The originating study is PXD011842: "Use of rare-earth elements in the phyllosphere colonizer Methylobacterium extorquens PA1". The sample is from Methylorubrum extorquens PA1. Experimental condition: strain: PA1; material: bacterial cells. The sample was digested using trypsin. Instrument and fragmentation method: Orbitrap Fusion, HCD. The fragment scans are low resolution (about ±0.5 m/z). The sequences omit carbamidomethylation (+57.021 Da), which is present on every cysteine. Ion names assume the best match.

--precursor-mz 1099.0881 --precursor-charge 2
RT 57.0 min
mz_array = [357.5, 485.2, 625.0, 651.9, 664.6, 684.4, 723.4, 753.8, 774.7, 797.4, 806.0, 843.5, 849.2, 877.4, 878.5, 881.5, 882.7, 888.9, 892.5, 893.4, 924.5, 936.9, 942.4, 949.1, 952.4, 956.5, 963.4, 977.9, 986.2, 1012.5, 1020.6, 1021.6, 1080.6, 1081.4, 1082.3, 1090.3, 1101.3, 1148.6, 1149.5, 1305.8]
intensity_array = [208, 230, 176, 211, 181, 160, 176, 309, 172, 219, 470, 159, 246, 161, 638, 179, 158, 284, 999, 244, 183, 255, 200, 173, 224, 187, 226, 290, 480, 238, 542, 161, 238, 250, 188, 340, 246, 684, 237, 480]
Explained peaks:
m/z 806.0: y13^2
m/z 892.5: y7
m/z 893.4: y7+i
m/z 986.2: y16^2
m/z 1020.6: y8
m/z 1021.6: y8+i
m/z 1090.3: prec-H2O^2
m/z 1148.6: y9
m/z 1149.5: y9+i
m/z 1305.8: b11
Rank 1: ILSWSYGEIKKPETINYR [probable]
PTMs: none
Molecular formula: C102H157N25O29
Calculated monoisotopic mass: 2196.1579 Da
Mass error: +1.7 ppm
Explained intensity: 41%
Backbone bonds with an ion: 5 of 17
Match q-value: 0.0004
Species: Methylorubrum extorquens
Measured neutral mass: 2196.162 Da